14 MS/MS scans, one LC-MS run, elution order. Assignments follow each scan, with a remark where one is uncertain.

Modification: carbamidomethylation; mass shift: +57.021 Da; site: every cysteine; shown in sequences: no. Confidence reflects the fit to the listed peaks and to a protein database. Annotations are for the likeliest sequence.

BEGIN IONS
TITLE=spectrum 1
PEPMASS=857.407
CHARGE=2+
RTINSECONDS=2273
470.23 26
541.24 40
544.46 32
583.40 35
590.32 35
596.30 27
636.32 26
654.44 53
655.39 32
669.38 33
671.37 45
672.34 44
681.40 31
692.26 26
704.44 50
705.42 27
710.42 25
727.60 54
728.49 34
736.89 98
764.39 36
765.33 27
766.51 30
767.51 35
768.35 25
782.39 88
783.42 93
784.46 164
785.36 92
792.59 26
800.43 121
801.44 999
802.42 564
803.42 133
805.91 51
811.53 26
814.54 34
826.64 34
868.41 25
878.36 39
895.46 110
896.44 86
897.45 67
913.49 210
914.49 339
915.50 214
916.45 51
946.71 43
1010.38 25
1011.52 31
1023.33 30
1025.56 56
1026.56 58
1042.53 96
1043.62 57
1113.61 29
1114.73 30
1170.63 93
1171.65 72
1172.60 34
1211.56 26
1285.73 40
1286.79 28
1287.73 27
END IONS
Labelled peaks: y5 = 590.32 | y6 = 704.44 | y7 = 801.44 | y8 = 914.49 | y9 = 1042.53 | y10 = 1113.61 | y11 = 1170.63 | y12 = 1285.73 | b7 = 672.34 | b8 = 800.43 | b9 = 913.49 | b12 = 1211.56 | y7-NH3 = 784.46 | y9-NH3 = 1025.56 | b8-H2O = 782.39 | b9-H2O = 895.46 | y7-H2O or b8-NH3 = 783.42 | y6+i = 705.42 | y7-NH3+i = 785.36 | y7+i = 802.42 | y8+i = 915.50 | y9+i = 1043.62 | y11+i = 1171.65 | y12+i = 1286.79
Candidate peptides:
1) LEGEN(+0.98)GAQLPNSNQNK 95%
Molecular formula: C69H112N22O29
Monoisotopic mass: 1712.7966 Da
Matched intensity: 69%
Backbone bonds with an ion: 9 of 15
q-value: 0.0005
Neutral mass: 1712.799 Da

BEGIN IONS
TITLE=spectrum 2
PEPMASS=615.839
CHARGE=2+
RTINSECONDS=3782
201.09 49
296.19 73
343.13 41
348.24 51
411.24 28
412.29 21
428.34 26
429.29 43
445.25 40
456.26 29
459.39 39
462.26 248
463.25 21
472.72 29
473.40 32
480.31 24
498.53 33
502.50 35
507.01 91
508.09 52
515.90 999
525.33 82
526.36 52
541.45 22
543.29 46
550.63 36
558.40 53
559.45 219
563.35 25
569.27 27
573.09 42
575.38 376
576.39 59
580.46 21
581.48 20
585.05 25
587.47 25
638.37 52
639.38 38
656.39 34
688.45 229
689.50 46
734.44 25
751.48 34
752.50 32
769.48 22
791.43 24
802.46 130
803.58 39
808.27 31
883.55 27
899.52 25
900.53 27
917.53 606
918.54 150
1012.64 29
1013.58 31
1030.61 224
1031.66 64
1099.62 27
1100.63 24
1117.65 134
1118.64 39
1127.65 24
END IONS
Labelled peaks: y3 = 348.24 | y4 = 462.26 | y5 = 575.38 | y6 = 688.45 | y7 = 802.46 | y8 = 917.53 | y9 = 1030.61 | y9^2 = 515.90 | y10 = 1117.65 | y10^2 = 559.45 | b2 = 201.09 | b4 = 429.29 | b5 = 543.29 | b6 = 656.39 | b7 = 769.48 | b8 = 883.55 | y4-NH3 = 445.25 | y5-NH3 = 558.40 | y8-H2O = 899.52 | y8-NH3 = 900.53 | y9-H2O = 1012.64 | y9-NH3 = 1013.58 | y9-H2O^2 = 507.01 | y10-H2O = 1099.62 | b3-H2O = 296.19 | b4-H2O = 411.24 | b5-H2O = 525.33 | b6-H2O = 638.37 | b7-H2O = 751.48 | y4+i = 463.25 | y5+i = 576.39 | y6+i = 689.50 | y7+i = 803.58 | y8+i = 918.54 | y9+i = 1031.66 | y10+i = 1118.64
Candidate peptides:
1) ISLN(+0.98)NIINSNK 90%
2) ISLNN(+0.98)IINSNK 10%
These differ only in where the modification sits.
Molecular formula: C52H91N15O19
Monoisotopic mass: 1229.6616 Da
Matched intensity: 84%
Backbone bonds with an ion: 8 of 10
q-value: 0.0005
Neutral mass: 1229.663 Da

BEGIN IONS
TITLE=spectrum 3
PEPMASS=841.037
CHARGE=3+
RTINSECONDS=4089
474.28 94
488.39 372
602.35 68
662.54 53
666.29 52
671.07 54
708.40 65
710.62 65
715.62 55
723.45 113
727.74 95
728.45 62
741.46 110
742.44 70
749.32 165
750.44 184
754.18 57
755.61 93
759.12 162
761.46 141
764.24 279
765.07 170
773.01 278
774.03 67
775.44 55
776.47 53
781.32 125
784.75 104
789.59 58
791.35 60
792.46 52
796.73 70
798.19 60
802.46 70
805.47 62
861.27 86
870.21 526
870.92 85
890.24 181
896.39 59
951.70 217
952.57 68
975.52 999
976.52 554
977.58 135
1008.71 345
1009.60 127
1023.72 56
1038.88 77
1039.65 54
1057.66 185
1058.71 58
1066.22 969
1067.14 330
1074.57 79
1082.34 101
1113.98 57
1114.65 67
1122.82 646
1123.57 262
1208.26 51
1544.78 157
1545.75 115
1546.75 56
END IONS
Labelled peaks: y4 = 474.28 | y6 = 749.32 | y8 = 975.52 | y8^2 = 488.39 | y9 = 1074.57 | y11^2 = 671.07 | y12^2 = 728.45 | y13^2 = 784.75 | y15^2 = 870.21 | y17^2 = 1008.71 | y18^2 = 1066.22 | y19^2 = 1122.82 | b6 = 781.32 | b6-NH3 or b13-H2O^2 = 764.24 | y18-H2O^2 or y9-NH3 = 1057.66 | y8+i = 976.52
Candidate peptides:
1) DCIDNYGNLN(+0.98)HEVPEFQGQNR isolated at M+1 45%
2) DCIDNYGNLNHEVPEFQGQNR isolated at M+2 40%
3) something else 15%
The 1 Da shift has two readings: isotope or deamidation.
Neutral mass: 2520.089 Da (M+1 peak)

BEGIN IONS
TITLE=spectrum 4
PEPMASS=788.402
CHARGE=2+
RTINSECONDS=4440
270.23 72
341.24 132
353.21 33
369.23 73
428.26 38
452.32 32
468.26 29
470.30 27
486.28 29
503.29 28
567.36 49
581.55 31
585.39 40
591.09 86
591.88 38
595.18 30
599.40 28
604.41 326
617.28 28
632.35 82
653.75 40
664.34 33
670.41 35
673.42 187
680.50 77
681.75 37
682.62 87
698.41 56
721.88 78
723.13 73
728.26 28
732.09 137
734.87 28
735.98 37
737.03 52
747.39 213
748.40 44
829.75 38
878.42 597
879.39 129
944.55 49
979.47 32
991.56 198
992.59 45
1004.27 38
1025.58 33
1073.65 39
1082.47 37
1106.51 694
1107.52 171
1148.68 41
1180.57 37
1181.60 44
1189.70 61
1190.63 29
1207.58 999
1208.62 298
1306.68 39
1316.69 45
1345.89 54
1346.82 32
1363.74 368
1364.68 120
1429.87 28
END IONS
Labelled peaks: y4 = 503.29 | y5 = 632.35 | y6 = 747.39 | y7 = 878.42 | y8 = 991.56 | y9 = 1106.51 | y10 = 1207.58 | y10^2 = 604.41 | y11 = 1306.68 | y12 = 1363.74 | y12^2 = 682.62 | y13^2 = 732.09 | b3 = 270.23 | b4 = 369.23 | b5 = 470.30 | b6 = 585.39 | b7 = 698.41 | b9 = 944.55 | b10 = 1073.65 | b12 = 1316.69 | y4-NH3 = 486.28 | y12-H2O^2 = 673.42 | b5-H2O = 452.32 | b6-H2O = 567.36 | b7-H2O = 680.50 | a4 = 341.24 | a7 = 670.41 | y6+i = 748.40 | y7+i = 879.39 | y8+i = 992.59 | y9+i = 1107.52 | y10+i = 1208.62 | y12+i = 1364.68
Candidate peptides:
1) IVGVTN(+0.98)LMDENEIK 99%
Molecular formula: C67H114N16O25S
Monoisotopic mass: 1574.7862 Da
Matched intensity: 82%
Backbone bonds with an ion: 11 of 13
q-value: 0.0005
Neutral mass: 1574.789 Da

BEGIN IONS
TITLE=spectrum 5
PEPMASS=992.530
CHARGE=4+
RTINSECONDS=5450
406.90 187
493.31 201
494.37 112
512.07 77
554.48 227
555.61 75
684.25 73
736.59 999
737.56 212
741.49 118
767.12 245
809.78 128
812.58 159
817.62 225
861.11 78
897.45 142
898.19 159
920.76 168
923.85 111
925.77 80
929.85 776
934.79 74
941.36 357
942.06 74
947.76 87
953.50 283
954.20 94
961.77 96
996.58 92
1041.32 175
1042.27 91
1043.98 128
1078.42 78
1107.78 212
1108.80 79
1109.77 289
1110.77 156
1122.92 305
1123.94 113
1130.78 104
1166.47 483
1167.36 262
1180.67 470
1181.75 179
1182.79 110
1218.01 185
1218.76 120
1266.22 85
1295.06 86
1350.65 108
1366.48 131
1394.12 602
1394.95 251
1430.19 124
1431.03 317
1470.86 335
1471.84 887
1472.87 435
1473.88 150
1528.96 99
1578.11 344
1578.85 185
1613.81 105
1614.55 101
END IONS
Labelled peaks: y6 = 741.49 | y7 = 812.58 | y7^2 = 406.90 | y10 = 1107.78 | y10^2 = 554.48 | y14^2 = 767.12 | y15^2 = 817.62 | y17^2 = 941.36 | y19^2 = 1041.32 | y20^2 = 1122.92 | y21^2 = 1166.47 | y24^2 = 1295.06 | y26^2 = 1394.12 | y26^3 = 929.85 | y27^3 = 953.50 | b10 = 996.58 | b11 = 1109.77 | b12 = 1180.67 | b21^2 = 1043.98 | b24^2 = 1218.01 | b27^2 = 1366.48 | b28^2 = 1430.19 | b31^2 = 1578.11 | b32^2 = 1613.81 | y11-NH3 = 1218.76 | b19-H2O^2 = 934.79 | b25^2 or y23^2 = 1266.22 | y10+i = 1108.80 | b11+i = 1110.77 | b12+i = 1181.75
Candidate peptides:
1) TGIANSHLMAIAPTGSISYLSSCTPSLQPVVAPVEIRK isolated at M+1 85%
2) something else 15%
Molecular formula: C174H289N47O54S2
Monoisotopic mass: 3965.0754 Da
Matched intensity: 51%
Backbone bonds with an ion: 14 of 37
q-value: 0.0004
Neutral mass: 3966.091 Da (M+1 peak)

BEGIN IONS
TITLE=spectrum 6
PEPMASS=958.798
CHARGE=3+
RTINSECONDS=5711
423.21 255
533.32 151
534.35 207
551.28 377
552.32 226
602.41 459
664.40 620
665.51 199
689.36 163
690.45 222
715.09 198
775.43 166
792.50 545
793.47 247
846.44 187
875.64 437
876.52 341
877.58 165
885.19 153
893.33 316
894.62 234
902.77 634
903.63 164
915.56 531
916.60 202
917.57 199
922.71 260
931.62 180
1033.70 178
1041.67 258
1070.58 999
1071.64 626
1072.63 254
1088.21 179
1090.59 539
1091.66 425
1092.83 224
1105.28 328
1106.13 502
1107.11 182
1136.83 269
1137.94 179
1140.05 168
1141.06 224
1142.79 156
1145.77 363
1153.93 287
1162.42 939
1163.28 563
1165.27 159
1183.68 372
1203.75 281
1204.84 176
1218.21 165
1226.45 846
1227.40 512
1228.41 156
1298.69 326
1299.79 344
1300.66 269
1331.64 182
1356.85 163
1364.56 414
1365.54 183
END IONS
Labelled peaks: y3 = 423.21 | y4 = 551.28 | y5 = 664.40 | y6 = 792.50 | y8 = 1070.58 | y9 = 1183.68 | y10 = 1298.69 | y18^2 = 1136.83 | b5 = 602.41 | b6 = 689.36 | b7 = 875.64 | b9 = 1090.59 | b10 = 1203.75 | b11 = 1331.64 | b15^2 = 902.77 | b17^2 = 1041.67 | b19^2 = 1162.42 | b20^2 = 1226.45 | b21^2 = 1299.79 | b22^2 = 1364.56 | y4-H2O = 533.32 | y4-NH3 = 534.35 | y6-NH3 = 775.43 | y5+i = 665.51 | y6+i = 793.47 | y8+i = 1071.64 | b9+i = 1091.66 | b10+i = 1204.84
Candidate peptides:
1) RLNFASWSQLQDEDLDYQIQFEK isolated at M+1 50%
2) RLNFASWSQLQ(+0.98)DEDLDYQIQFEK 20%
3) RLN(+0.98)FASWSQLQDEDLDYQIQFEK 15%
4) RLNFASWSQ(+0.98)LQDEDLDYQIQFEK 10%
The 1 Da shift has two readings: isotope or deamidation.
Neutral mass: 2873.372 Da (M+1 peak)

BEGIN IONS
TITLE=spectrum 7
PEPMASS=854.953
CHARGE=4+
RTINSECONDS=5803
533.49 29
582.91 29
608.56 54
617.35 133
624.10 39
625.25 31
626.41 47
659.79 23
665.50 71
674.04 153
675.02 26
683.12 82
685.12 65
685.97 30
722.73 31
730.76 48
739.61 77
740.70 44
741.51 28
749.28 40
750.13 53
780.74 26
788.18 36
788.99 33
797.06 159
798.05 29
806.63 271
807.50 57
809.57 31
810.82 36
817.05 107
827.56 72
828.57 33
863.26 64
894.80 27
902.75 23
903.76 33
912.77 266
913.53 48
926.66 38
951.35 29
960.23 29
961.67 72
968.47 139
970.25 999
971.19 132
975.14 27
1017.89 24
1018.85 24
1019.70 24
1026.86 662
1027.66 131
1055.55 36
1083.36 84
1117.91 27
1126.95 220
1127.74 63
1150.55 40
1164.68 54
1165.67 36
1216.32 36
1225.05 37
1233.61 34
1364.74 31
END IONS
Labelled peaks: y8 = 827.56 | y9 = 926.66 | y10 = 1055.55 | y15^2 = 806.63 | y16^2 = 863.26 | y17^2 = 912.77 | y18^2 = 970.25 | y19^2 = 1026.86 | y20^2 = 1083.36 | y21^2 = 1126.95 | y23^3 = 817.05 | b9 = 968.47 | b11 = 1164.68 | b13 = 1364.74 | b13^2 = 683.12 | b15^2 = 797.06 | b18^2 = 960.23 | b12-H2O = 1233.61 | b12-H2O^2 = 617.35 | b13-H2O^2 = 674.04 | y8+i = 828.57 | b11+i = 1165.67
Candidate peptides:
1) SGNDIHVNMPVSIIDVINQNTVEVPSPTGLKK isolated at M+1 60%
2) SGNDIHVNMPVSIIDVIN(+0.98)QNTVEVPSPTGLKK 15%
3) SGNDIHVNMPVSIIDVINQN(+0.98)TVEVPSPTGLKK 15%
The 1 Da shift has two readings: isotope or deamidation.
Neutral mass: 3415.783 Da (M+1 peak)

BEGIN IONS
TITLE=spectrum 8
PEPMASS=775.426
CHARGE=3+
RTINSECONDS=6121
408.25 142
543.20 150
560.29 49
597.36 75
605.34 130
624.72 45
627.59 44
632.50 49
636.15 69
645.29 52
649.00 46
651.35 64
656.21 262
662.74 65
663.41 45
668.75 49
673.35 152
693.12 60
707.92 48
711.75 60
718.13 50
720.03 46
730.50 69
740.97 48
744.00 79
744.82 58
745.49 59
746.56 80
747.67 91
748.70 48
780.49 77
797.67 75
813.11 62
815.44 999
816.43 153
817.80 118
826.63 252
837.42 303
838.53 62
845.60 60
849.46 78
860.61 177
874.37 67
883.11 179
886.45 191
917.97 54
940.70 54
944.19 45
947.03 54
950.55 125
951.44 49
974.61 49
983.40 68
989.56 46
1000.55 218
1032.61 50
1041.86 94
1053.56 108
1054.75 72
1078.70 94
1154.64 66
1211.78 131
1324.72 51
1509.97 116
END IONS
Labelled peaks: y5 = 605.34 | y7 = 815.44 | y7^2 = 408.25 | y8 = 886.45 | y9 = 1000.55 | y13^2 = 693.12 | y16^2 = 826.63 | y17^2 = 883.11 | y19^2 = 947.03 | b6 = 560.29 | b7 = 673.35 | b8 = 730.50 | b10 = 940.70 | b11 = 1053.56 | b12 = 1154.64 | b13 = 1211.78 | b14 = 1324.72 | b15^2 = 720.03 | b16 = 1509.97 | b18^2 = 860.61 | b6-NH3 = 543.20 | b13-H2O^2 = 597.36 | b16-H2O^2 = 746.56 | y7+i = 816.43 | b11+i = 1054.75
Candidate peptides:
1) LGNFGAIGPIITGINAPIN(+0.98)DLSR 95%
Molecular formula: C104H170N28O32
Monoisotopic mass: 2323.2536 Da
Matched intensity: 56%
Backbone bonds with an ion: 12 of 22
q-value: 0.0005
Neutral mass: 2323.256 Da

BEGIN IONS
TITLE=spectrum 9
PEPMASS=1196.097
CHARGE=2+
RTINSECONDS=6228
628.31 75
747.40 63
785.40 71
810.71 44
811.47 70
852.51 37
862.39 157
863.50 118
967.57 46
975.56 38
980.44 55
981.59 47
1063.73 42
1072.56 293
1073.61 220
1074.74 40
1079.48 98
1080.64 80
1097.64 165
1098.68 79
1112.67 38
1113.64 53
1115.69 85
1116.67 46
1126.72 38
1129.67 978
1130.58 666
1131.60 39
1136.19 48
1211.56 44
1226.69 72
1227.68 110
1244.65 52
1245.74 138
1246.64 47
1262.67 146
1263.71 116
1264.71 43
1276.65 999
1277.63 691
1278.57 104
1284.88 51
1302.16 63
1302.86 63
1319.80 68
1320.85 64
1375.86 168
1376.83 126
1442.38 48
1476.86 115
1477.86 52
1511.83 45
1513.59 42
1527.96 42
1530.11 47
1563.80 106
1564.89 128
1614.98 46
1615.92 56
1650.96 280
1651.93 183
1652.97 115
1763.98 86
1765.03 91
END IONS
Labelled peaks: y6 = 747.40 | y7 = 862.39 | y8 = 975.56 | y9 = 1072.56 | y10 = 1129.67 | y11 = 1276.65 | y12 = 1375.86 | y13 = 1476.86 | y14 = 1563.80 | y15 = 1650.96 | y16 = 1763.98 | b6 = 628.31 | b11 = 1115.69 | b12 = 1262.67 | b13 = 1319.80 | y10-NH3 = 1112.67 | b8-NH3 = 811.47 | b11-H2O = 1097.64 | b12-H2O = 1244.65 | b12-NH3 = 1245.74 | b15-H2O = 1511.83 | y9+i = 1073.61 | b11+i = 1116.67 | y10+i = 1130.58 | b12-NH3+i = 1246.64 | b12+i = 1263.71 | y11+i = 1277.63 | b13+i = 1320.85 | y12+i = 1376.83 | y13+i = 1477.86 | y14+i = 1564.89 | y15+i = 1651.93 | y16+i = 1765.03
Candidate peptides:
1) DIDGNLLSSTVFGPIDETNDIR 90%
Molecular formula: C102H163N27O39
Monoisotopic mass: 2390.1601 Da
Matched intensity: 78%
Backbone bonds with an ion: 11 of 21
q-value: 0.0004
Neutral mass: 2390.179 Da

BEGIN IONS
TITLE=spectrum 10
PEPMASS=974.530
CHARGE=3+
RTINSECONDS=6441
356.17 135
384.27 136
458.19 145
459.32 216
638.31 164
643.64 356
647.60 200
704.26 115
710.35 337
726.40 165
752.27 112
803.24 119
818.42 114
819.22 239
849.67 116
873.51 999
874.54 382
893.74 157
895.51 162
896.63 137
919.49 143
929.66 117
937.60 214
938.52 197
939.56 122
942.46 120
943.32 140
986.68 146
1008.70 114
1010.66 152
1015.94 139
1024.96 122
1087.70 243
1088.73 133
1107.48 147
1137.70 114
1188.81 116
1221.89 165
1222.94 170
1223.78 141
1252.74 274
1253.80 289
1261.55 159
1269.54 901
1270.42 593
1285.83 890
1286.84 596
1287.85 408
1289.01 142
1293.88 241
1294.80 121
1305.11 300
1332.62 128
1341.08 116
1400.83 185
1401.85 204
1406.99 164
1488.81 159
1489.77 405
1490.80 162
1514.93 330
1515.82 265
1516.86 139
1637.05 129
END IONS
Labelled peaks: y6 = 710.35 | y7 = 873.51 | y8 = 986.68 | y9 = 1087.70 | y10 = 1188.81 | y11 = 1285.83 | y11^2 = 643.64 | y12 = 1400.83 | y13 = 1514.93 | y16^2 = 893.74 | y23^2 = 1269.54 | y24^2 = 1305.11 | b5 = 384.27 | b14 = 1293.88 | b14^2 = 647.60 | b15 = 1406.99 | b15^2 = 704.26 | b17^2 = 818.42 | b21^2 = 1024.96 | y7+i = 874.54 | y9+i = 1088.73 | y11+i = 1286.84 | b14+i = 1294.80 | y12+i = 1401.85 | y13+i = 1515.82
Candidate peptides:
1) AGLAAPILHSGFSAINDPTTIYSYLSIK isolated at M+1 80%
2) AGLAAPILHSGFSAIN(+0.98)DPTTIYSYLSIK 5%
The 1 Da shift has two readings: isotope or deamidation.
Neutral mass: 2920.568 Da (M+1 peak)

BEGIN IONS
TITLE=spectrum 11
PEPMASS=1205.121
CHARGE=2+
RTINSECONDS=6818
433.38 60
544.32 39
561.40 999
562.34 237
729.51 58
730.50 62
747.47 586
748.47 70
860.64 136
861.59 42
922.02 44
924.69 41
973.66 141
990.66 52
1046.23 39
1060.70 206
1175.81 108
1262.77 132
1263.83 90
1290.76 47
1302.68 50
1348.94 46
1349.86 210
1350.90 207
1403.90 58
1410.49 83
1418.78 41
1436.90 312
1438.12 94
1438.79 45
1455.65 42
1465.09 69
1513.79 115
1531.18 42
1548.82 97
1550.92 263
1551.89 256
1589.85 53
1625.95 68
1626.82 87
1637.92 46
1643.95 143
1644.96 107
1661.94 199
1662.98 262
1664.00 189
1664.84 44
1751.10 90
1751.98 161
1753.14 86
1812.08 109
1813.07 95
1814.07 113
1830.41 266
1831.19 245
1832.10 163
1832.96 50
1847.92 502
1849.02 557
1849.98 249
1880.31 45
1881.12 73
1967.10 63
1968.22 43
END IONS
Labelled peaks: y5 = 561.40 | y6 = 747.47 | y7 = 860.64 | y8 = 973.66 | y9 = 1060.70 | y10 = 1175.81 | y11 = 1262.77 | y12 = 1349.86 | y13 = 1436.90 | y14 = 1550.92 | y15 = 1664.00 | y16 = 1751.10 | y18 = 1967.10 | b15 = 1548.82 | b16 = 1661.94 | b17 = 1847.92 | y5-NH3 = 544.32 | y6-H2O = 729.51 | y6-NH3 = 730.50 | b16-H2O = 1643.95 | y5+i = 562.34 | y6+i = 748.47 | y7+i = 861.59 | y11+i = 1263.83 | y12+i = 1350.90 | y14+i = 1551.89 | b16-H2O+i = 1644.96 | y15+i = 1664.84 | b17+i = 1849.02 | y18+i = 1968.22
Candidate peptides:
1) LQSISESLNSSSDSLLWPLFGK isolated at M+1 99%
Molecular formula: C108H170N26O36
Monoisotopic mass: 2407.2271 Da
Matched intensity: 66%
Backbone bonds with an ion: 13 of 21
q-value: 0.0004
Neutral mass: 2408.227 Da (M+1 peak)

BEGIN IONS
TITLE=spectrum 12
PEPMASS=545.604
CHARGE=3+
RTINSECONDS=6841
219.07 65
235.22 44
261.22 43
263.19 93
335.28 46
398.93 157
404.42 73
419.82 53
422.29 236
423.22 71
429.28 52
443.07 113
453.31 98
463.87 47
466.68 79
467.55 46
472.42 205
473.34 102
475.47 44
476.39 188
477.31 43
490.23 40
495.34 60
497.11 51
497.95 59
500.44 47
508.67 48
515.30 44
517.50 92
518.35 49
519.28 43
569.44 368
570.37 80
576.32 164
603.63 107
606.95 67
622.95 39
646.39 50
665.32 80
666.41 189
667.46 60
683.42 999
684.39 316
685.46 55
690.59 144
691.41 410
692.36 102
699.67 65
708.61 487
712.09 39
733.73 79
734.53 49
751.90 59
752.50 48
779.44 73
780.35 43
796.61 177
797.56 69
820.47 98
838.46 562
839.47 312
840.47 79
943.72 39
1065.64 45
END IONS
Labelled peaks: y3 = 335.28 | y4 = 422.29 | y5 = 569.44 | y6 = 683.42 | y7 = 796.61 | y7^2 = 398.93 | y8^2 = 472.42 | y10^2 = 603.63 | y12^2 = 708.61 | y13^2 = 751.90 | b2 = 219.07 | b4 = 429.28 | b5 = 576.32 | b6 = 691.41 | b7 = 838.46 | b7^2 = 419.82 | b8^2 = 476.39 | b9 = 1065.64 | b10^2 = 606.95 | y6-NH3 = 666.41 | y7-NH3 = 779.44 | b7-H2O = 820.47 | y4+i = 423.22 | y5+i = 570.37 | y6-NH3+i = 667.46 | y6+i = 684.39 | b6+i = 692.36 | y7-NH3+i = 780.35 | y7+i = 797.56 | b7+i = 839.47
Candidate peptides:
1) MSPLFDFLNFSTSK isolated at M+1 99%
Molecular formula: C76H112N16O22S
Monoisotopic mass: 1632.7858 Da
Matched intensity: 73%
Backbone bonds with an ion: 10 of 13
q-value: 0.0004
Neutral mass: 1633.790 Da (M+1 peak)

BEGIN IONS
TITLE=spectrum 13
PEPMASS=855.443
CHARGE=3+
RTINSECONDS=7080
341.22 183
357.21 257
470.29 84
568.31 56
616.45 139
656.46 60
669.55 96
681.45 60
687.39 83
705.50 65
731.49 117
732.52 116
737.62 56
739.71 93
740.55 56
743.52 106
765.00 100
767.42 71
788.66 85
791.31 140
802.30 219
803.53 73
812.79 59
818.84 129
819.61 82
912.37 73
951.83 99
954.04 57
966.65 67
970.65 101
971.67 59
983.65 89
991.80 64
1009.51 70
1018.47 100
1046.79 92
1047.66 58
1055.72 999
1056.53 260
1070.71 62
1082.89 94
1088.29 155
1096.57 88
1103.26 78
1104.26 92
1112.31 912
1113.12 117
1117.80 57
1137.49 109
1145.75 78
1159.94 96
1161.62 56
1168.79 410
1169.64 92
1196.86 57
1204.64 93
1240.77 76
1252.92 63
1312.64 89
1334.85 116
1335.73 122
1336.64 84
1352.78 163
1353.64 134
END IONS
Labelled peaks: y5 = 616.45 | y6 = 731.49 | y7 = 802.30 | y11^2 = 656.46 | y14^2 = 812.79 | y19^2 = 1055.72 | y20^2 = 1112.31 | y21^2 = 1168.79 | b3 = 341.22 | b12 = 1252.92 | b20^2 = 1088.29 | y20-H2O^2 = 1103.26
Candidate peptides:
1) NLIIPSTISEIASDCFADNLLEK isolated at M+1 90%
Molecular formula: C112H183N27O39S
Monoisotopic mass: 2562.2887 Da
Matched intensity: 41%
Backbone bonds with an ion: 9 of 22
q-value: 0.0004
Neutral mass: 2563.307 Da (M+1 peak)

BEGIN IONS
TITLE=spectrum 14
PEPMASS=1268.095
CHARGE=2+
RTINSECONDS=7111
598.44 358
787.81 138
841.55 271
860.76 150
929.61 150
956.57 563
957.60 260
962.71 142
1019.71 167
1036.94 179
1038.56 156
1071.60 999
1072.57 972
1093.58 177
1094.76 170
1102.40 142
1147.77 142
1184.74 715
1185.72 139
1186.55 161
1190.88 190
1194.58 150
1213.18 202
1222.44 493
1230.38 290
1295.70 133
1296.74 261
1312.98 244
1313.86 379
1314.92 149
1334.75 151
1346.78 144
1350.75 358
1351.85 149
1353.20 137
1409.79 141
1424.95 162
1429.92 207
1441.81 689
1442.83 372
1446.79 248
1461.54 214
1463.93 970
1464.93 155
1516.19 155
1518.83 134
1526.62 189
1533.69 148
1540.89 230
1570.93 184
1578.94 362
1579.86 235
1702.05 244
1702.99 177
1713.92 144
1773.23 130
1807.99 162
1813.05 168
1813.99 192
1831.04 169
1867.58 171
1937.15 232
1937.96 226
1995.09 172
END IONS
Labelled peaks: y4 = 598.44 | y6 = 841.55 | y7 = 956.57 | y8 = 1071.60 | y9 = 1184.74 | y11 = 1441.81 | y12 = 1570.93 | y14 = 1831.04 | b9 = 1093.58 | b11 = 1350.75 | b12 = 1463.93 | b13 = 1578.94 | b15 = 1807.99 | y10-NH3 = 1295.70 | b12-NH3 = 1446.79 | y7+i = 957.60 | y9+i = 1185.72 | b11+i = 1351.85 | y11+i = 1442.83 | b12+i = 1464.93 | b13+i = 1579.86
Candidate peptides:
1) VTNILYEMEEQIDDNEFIYR isolated at M+1 98%
Molecular formula: C112H168N26O39S
Monoisotopic mass: 2533.1683 Da
Matched intensity: 46%
Backbone bonds with an ion: 9 of 19
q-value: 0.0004
Neutral mass: 2534.175 Da (M+1 peak)

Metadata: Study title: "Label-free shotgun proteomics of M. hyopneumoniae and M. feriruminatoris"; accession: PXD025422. Species in the dataset: Mesomycoplasma hyopneumoniae 232 and Mycoplasma feriruminatoris. The peptides result from digestion with trypsin. The peptide ions were fragmented by CID; the mass spectrometer was LTQ Orbitrap Velos. The fragment scans are low resolution (about ±0.5 m/z).